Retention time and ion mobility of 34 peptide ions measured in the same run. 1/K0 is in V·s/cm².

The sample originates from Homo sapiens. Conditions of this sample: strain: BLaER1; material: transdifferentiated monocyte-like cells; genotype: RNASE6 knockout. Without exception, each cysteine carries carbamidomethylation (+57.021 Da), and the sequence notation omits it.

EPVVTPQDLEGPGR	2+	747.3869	46.8	0.985
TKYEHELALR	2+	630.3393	13.9	0.939
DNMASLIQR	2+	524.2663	42.0	0.849
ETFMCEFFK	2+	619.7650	76.0	0.921
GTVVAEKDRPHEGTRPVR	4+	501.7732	6.7	0.800
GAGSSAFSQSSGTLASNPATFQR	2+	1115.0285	50.2	1.177
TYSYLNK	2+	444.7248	15.3	0.768
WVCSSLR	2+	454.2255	22.9	0.796
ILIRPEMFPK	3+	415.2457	53.3	0.790
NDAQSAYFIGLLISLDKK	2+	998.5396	88.9	1.279
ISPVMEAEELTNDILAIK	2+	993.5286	94.7	1.173
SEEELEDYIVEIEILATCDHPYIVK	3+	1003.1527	94.6	1.146
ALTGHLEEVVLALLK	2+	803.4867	90.1	1.173
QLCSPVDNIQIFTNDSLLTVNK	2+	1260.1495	86.9	1.319
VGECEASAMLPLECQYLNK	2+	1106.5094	72.8	1.230
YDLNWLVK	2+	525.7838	73.1	0.853
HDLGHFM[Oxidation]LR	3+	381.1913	22.3	0.746
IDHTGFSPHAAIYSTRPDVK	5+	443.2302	33.7	0.796
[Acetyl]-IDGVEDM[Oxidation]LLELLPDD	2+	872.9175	59.3	1.113
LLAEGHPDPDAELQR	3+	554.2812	33.0	0.802
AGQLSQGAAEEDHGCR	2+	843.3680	7.7	1.066
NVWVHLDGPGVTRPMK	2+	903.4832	47.2	1.137
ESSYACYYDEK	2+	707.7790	27.3	0.972
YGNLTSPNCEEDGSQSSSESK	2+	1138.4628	19.7	1.161
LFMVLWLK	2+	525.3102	87.4	0.856
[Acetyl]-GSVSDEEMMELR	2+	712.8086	50.9	0.970
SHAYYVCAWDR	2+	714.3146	34.2	0.979
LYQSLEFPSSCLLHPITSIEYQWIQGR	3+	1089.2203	89.8	1.071
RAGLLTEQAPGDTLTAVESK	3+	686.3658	53.0	0.871
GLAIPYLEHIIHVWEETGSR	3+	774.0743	90.2	0.947
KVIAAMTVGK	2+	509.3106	15.2	0.853
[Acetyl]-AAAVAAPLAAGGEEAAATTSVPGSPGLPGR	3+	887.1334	81.6	1.154
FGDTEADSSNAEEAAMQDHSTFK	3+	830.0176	43.2	1.018
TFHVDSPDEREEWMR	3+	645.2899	43.1	0.850